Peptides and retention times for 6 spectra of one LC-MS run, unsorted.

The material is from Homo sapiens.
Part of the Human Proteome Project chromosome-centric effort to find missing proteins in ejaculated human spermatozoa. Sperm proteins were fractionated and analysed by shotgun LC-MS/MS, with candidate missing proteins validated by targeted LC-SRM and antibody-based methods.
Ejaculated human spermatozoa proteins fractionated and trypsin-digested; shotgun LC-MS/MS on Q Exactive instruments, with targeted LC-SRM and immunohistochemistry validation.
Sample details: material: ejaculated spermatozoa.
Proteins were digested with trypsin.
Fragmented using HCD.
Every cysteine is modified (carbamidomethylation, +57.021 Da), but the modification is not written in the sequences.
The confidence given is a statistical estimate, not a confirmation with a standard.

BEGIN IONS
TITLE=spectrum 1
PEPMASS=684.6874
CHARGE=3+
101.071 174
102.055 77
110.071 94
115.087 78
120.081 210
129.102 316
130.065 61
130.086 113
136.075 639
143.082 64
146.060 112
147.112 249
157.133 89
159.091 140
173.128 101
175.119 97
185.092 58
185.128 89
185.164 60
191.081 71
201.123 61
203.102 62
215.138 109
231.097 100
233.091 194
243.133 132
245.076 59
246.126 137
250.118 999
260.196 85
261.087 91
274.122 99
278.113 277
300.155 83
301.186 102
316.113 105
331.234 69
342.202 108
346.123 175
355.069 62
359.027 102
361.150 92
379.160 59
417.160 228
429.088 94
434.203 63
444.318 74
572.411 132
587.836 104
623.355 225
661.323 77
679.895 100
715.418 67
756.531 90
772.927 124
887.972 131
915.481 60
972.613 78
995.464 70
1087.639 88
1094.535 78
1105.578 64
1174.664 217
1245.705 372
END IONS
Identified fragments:
| m/z | ion |
|---|---|
| 147.112 | y1 |
| 260.196 | y2 |
| 331.234 | y3 |
| 444.318 | y4 |
| 572.411 | y5 |
| 756.531 | y7 |
| 972.613 | y9 |
| 1087.639 | y10 |
| 1174.664 | y11 |
| 587.836 | y11++ |
| 1245.705 | y12 |
| 623.355 | y12++ |
| 679.895 | y13++ |
| 715.418 | y14++ |
| 772.927 | y15++ |
| 887.972 | y17++ |
| 278.113 | b2 |
| 379.160 | b3 |
| 129.102 | y1-H2O |
| 130.086 | y1-NH3 |
| 261.087 | b2-NH3 |
| 361.150 | b3-H2O |
| 250.118 | a2 |
| 157.133 | int(AI-CO) |
| 185.128 | int(AI) |
| 203.102 | int(TE-CO) |
| 231.097 | int(TE) |
| 245.076 | int(ED) |
| 300.155 | int(DAI) |
| 316.113 | int(EDA) |
| 346.123 | int(TED) |
| 417.160 | int(TEDA) |
| 102.055 | immonium E |
| 136.075 | immonium Y |
Likeliest peptide: NYTEDAIASDSEAIKLAIK
Estimated probability: 0.99
Also possible: none in contention
RT: 61.6 min

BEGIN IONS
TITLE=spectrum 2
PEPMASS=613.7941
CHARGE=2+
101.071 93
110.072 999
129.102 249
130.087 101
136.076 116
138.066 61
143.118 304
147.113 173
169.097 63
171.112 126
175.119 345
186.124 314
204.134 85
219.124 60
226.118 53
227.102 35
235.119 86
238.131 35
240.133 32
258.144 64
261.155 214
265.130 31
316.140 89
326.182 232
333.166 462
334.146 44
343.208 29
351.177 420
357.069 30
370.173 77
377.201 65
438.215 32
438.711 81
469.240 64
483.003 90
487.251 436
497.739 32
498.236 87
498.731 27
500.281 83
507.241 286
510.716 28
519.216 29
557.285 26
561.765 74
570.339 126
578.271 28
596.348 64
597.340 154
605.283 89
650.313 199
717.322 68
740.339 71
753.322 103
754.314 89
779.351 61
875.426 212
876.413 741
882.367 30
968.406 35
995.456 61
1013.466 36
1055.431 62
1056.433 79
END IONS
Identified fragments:
| m/z | ion |
|---|---|
| 147.113 | y1 |
| 204.134 | y2 |
| 261.155 | y3 |
| 487.251 | y5 |
| 650.313 | y6 |
| 779.351 | y7 |
| 876.413 | y8 |
| 438.711 | y8++ |
| 1013.466 | y9 |
| 507.241 | y9++ |
| 351.177 | b3 |
| 740.339 | b6 |
| 129.102 | y1-H2O |
| 130.087 | y1-NH3 |
| 469.240 | y5-H2O |
| 995.456 | y9-H2O |
| 498.236 | y9-H2O++ |
| 333.166 | b3-H2O |
| 334.146 | b3-NH3 |
| 186.124 | a2 |
| 605.283 | parent-NH3++ |
| 227.102 | int(PQ[Deamidated]) |
| 235.119 | int(HP) |
| 110.072 | immonium H |
| 136.076 | immonium Y |
Likeliest peptide: NVHPQ[Deamidated]YPEGGK
Estimated probability: 0.99
Also possible: none in contention
RT: 10.9 min

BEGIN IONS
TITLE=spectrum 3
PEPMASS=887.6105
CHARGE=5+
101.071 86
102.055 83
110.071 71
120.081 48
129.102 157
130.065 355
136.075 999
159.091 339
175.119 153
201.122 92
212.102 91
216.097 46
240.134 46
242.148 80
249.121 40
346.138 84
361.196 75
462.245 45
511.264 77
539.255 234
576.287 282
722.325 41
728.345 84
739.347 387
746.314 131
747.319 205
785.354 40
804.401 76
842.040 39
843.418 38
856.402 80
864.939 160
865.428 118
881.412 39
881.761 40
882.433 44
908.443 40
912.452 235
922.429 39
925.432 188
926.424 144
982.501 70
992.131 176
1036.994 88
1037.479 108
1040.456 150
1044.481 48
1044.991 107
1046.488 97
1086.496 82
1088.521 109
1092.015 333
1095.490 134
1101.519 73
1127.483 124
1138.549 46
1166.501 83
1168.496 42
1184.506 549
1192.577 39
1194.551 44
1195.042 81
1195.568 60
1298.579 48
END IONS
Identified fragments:
| m/z | ion |
|---|---|
| 175.119 | y1 |
| 361.196 | y2 |
| 462.245 | y3 |
| 576.287 | y4 |
| 739.347 | y5 |
| 925.432 | y6 |
| 1040.456 | y7 |
| 1127.483 | y8 |
| 1184.506 | y9 |
| 539.255 | b6 |
| 912.452 | b9 |
| 1138.549 | b11 |
| 864.939 | b15++ |
| 908.443 | b16++ |
| 1036.994 | b18++ |
| 1101.519 | b19++ |
| 1194.551 | b21++ |
| 992.131 | b26+++ |
| 1046.488 | b27+++ |
| 722.325 | y5-NH3 |
| 1166.501 | y9-H2O |
| 240.134 | b3-H2O |
| 511.264 | a6 |
| 201.122 | int(SI) |
| 212.102 | int(PN) |
| 216.097 | int(SQ) |
| 101.071 | immonium Q |
| 102.055 | immonium E |
| 110.071 | immonium H |
| 136.075 | immonium Y |
| 159.091 | immonium W |
Likeliest peptide: GSISGHPYLPEKYWLSQEEADKCSPNYLGSDWYNTWR
Estimated probability: 0.99
Also possible: none in contention
RT: 66.1 min

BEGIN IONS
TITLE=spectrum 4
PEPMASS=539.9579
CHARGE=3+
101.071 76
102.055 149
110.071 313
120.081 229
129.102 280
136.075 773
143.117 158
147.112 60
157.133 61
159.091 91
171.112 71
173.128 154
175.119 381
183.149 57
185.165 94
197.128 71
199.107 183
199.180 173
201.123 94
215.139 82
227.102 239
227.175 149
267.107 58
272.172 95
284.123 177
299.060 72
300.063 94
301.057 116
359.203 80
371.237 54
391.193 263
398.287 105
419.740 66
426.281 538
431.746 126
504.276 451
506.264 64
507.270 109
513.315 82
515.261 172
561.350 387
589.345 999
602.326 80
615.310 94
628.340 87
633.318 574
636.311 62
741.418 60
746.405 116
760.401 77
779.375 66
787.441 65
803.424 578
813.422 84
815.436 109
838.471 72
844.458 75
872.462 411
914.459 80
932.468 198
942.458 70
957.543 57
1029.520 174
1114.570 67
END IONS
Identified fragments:
| m/z | ion |
|---|---|
| 175.119 | y1 |
| 391.193 | y3 |
| 504.276 | y4 |
| 633.318 | y5 |
| 746.405 | y6 |
| 803.424 | y7 |
| 932.468 | y8 |
| 1029.520 | y9 |
| 515.261 | y9++ |
| 426.281 | b4 |
| 589.345 | b5 |
| 815.436 | b7 |
| 872.462 | b8 |
| 615.310 | y5-H2O |
| 914.459 | y8-H2O |
| 398.287 | a4 |
| 561.350 | a5 |
| 787.441 | a7 |
| 143.117 | int(GL-CO) |
| 171.112 | int(GL) |
| 173.128 | int(LS-CO) |
| 199.107 | int(PE-CO) |
| 201.123 | int(LS) |
| 227.102 | int(PE) |
| 284.123 | int(PEG) |
| 102.055 | immonium E |
| 136.075 | immonium Y |
Likeliest peptide: RGVLYPEGLELSER
Estimated probability: 0.99
Also possible: none in contention
RT: 54.6 min

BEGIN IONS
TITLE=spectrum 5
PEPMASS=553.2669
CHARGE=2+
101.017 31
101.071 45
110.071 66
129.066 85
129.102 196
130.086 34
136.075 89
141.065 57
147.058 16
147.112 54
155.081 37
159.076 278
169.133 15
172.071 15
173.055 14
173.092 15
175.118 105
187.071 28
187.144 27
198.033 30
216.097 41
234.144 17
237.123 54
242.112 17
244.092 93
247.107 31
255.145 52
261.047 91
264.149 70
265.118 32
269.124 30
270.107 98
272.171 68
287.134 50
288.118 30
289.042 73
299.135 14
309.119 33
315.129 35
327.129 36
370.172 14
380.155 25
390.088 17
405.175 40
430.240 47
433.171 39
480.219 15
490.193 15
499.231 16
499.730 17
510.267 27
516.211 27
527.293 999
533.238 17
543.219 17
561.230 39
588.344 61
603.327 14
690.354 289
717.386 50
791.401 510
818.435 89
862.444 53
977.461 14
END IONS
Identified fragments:
| m/z | ion |
|---|---|
| 175.118 | y1 |
| 272.171 | y2 |
| 430.240 | y4 |
| 527.293 | y5 |
| 264.149 | y5++ |
| 690.354 | y6 |
| 791.401 | y7 |
| 862.444 | y8 |
| 977.461 | y9 |
| 129.066 | b2 |
| 244.092 | b3 |
| 315.129 | b4 |
| 255.145 | y2-NH3 |
| 510.267 | y5-NH3 |
| 561.230 | b6-H2O |
| 101.071 | a2 |
| 216.097 | a3 |
| 287.134 | a4 |
| 141.065 | int(SA-H2O) |
| 155.081 | int(AT-H2O) |
| 159.076 | int(SA) |
| 173.055 | int(GN[Deamidated]) |
| 173.092 | int(AT) |
| 187.071 | int(N[Deamidated]A) |
| 237.123 | int(TY-CO) |
| 247.107 | int(TY-H2O) |
| 265.118 | int(TY) |
| 270.107 | int(N[Deamidated]AT-H2O) |
| 288.118 | int(N[Deamidated]AT) |
| 136.075 | immonium Y |
Likeliest peptide: AGN[Deamidated]ATYPSAPR
Estimated probability: 0.99
Also possible: none in contention
RT: 18.2 min

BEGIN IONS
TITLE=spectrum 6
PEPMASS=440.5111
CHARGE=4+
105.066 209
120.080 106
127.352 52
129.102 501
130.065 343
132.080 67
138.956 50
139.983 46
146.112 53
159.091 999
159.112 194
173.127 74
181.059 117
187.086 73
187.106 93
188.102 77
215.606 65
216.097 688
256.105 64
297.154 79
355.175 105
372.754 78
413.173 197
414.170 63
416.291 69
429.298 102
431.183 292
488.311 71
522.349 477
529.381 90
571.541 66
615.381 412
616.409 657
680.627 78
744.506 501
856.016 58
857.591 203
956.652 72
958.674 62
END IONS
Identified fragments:
| m/z | ion |
|---|---|
| 416.291 | y3 |
| 529.381 | y4 |
| 616.409 | y5 |
| 744.506 | y6 |
| 372.754 | y6++ |
| 857.591 | y7 |
| 429.298 | y7++ |
| 956.652 | y8 |
| 522.349 | y9++ |
| 615.381 | y10++ |
| 216.097 | b2 |
| 431.183 | b4 |
| 129.102 | y1-H2O |
| 413.173 | b4-H2O |
| 414.170 | b4-NH3 |
| 188.102 | a2 |
| 159.112 | int(SV-CO) |
| 187.106 | int(SV) |
| 159.091 | immonium W |
Likeliest peptide: SQNTVWSVIKSILRK
Estimated probability: 0.99
Also possible: none in contention
RT: 71.2 min